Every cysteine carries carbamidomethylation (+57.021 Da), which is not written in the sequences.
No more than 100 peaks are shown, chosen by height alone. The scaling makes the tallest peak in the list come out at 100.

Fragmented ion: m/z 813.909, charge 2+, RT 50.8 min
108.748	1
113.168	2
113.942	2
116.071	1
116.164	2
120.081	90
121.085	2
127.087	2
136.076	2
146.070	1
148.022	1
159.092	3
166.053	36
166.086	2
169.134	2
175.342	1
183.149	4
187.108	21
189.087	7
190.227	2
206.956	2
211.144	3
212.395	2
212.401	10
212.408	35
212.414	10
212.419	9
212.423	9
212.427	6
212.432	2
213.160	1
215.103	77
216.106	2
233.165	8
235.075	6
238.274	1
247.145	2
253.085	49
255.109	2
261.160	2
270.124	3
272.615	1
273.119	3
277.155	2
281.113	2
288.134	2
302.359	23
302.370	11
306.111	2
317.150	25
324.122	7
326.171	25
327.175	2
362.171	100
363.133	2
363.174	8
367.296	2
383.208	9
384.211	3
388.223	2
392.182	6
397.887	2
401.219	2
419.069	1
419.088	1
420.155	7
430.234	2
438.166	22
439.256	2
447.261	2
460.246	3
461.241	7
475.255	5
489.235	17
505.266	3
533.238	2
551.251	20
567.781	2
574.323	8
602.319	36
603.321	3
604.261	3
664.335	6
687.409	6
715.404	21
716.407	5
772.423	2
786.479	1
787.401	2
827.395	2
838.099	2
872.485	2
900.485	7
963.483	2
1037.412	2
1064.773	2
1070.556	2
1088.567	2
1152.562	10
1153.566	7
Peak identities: 166.053 (y_1 +M(+15.99)) | 253.085 (y_2 +S) | 324.122 (y_3 +A) | 438.166 (y_5 +GG) | 551.251 (y_6 +I) | 664.335 (y_7 +L) | 827.395 (y_8 +Y) | 1152.562 (y_11 +PLD) | 215.103 (b_2 +DV) | 362.171 (b_3 +F) | 475.255 (b_4 +I) | 963.483 (b_8) | 189.087 (y_2-CH4SO) | 235.075 (y_2-H2O) | 306.111 (y_3-H2O) | 363.133 (y_4-H2O) | 420.155 (y_5-H2O) | 533.238 (y_6-H2O) | 1088.567 (y_11-CH4SO) | 187.108 (a_2) | 447.261 (a_4) | 183.149 (internal-IP-CO) | 211.144 (internal-IP) | 233.165 (internal-FI-CO) | 247.145 (internal-VF) | 261.160 (internal-FI) | 273.119 (internal-GGAS) | 277.155 (internal-YL) | 326.171 (internal-PLD) | 392.182 (internal-LDY) | 439.256 (internal-IPLD) | 489.235 (internal-PLDY) | 505.266 (internal-LDYL) | 602.319 (internal-PLDYL) | 715.404 (internal-PLDYLI) | 120.081 (F immonium) | 136.076 (Y immonium) | 121.085 (F immonium isotope) | 216.106 (b_2 isotope) | 327.175 (internal-PLD isotope) | 363.174 (b_3 isotope) | 603.321 (internal-PLDYL isotope) | 716.407 (internal-PLDYLI isotope) | 1153.566 (y_11 isotope)
Rank 1: DVFIPLDYLIGGASM(+15.99)
Match probability: 0.99
Formula: C75H115N15O23S | Monoisotopic mass: 1625.8011 Da | Matched intensity: 72% | Cleavages seen: 10 of 14 | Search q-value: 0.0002 | Order not shown by the fragments: D1-V2, P5-D7

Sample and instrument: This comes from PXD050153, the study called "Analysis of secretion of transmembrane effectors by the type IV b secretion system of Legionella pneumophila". The sample material stems from Legionella pneumophila. Protease for the digest: trypsin. Acquisition details: instrument Q Exactive, fragmentation HCD.